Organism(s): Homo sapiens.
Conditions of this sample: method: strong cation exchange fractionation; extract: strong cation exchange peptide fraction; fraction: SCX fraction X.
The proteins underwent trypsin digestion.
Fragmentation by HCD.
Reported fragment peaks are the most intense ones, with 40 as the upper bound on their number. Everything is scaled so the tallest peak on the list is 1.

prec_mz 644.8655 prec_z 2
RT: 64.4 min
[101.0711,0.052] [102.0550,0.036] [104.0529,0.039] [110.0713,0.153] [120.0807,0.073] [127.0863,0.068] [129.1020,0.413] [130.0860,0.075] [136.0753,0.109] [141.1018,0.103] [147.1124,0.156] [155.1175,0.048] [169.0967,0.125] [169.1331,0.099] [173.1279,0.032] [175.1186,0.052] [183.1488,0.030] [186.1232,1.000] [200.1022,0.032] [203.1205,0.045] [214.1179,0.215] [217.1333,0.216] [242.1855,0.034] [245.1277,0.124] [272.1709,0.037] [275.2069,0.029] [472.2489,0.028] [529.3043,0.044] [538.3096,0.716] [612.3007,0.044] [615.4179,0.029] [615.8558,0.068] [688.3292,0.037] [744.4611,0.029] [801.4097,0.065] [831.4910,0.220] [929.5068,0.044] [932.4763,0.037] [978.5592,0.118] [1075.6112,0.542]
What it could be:
1. NVPFSELNLKK (confidence 0.99)
PTMs: none | Calculated monoisotopic mass: 1287.7187 Da | Matched intensity: 76% | Backbone bonds with an ion: 7 of 10 | Source protein: Zinc finger protein 638 (ZNF638, Q14966) | Location: 1571-1581 | Taxon: Homo sapiens
Matched peaks:
- imm(E), 102.0550
- imm(F), 120.0807
- y1-H2O, 129.1020
- y1-NH3, 130.0860
- y1, 147.1124
- a2, 186.1232
- b2, 214.1179
- internal-PF-CO, 217.1333
- internal-LK, 242.1855
- internal-PF, 245.1277
- y2, 275.2069
- y9-H2O^2, 529.3043
- y9^2, 538.3096
- y5, 615.4179
- internal-PFSELN, 688.3292
- y6, 744.4611
- y7, 831.4910
- y8, 978.5592
- y9, 1075.6112